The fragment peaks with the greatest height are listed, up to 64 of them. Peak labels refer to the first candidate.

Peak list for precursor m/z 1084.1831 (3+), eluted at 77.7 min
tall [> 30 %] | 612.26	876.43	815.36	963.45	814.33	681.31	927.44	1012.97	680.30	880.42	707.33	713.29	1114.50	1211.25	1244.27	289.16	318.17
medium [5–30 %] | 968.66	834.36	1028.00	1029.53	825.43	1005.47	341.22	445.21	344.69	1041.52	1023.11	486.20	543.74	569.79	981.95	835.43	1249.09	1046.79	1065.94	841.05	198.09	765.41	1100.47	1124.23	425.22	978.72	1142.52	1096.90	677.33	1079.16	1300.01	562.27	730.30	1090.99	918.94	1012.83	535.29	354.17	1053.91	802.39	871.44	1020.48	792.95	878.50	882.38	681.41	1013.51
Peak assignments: y3 (289.16), y5 (612.26), b6 (680.30), y6 (713.29), y15²⁺ (815.36), b8 (876.43), y8 (927.44), b9 (963.45)
Match: LFC[Carbamidomethyl]TASPVSPATFLESC[Carbamidomethyl]GVADLITTC[Carbamidomethyl]YGGR
Match confidence: highly likely
Modified residues: carbamidomethylation on C3, carbamidomethylation on C17 and carbamidomethylation on C26; Matched intensity: 26%; Bond coverage: 8 of 29; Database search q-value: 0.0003; Precursor neutral mass: 3249.527 Da; Stretches of unproven order: L1-S6, P7-V8, P10-E15, S16-L22, I23-T24, C26-Y27, G28-R30

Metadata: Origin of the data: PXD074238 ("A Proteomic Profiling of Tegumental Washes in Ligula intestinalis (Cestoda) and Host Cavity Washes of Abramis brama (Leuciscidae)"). Sample conditions: extract: PBS wash with protease inhibitors. The sample was digested using trypsin. Data acquired on timsTOF Pro.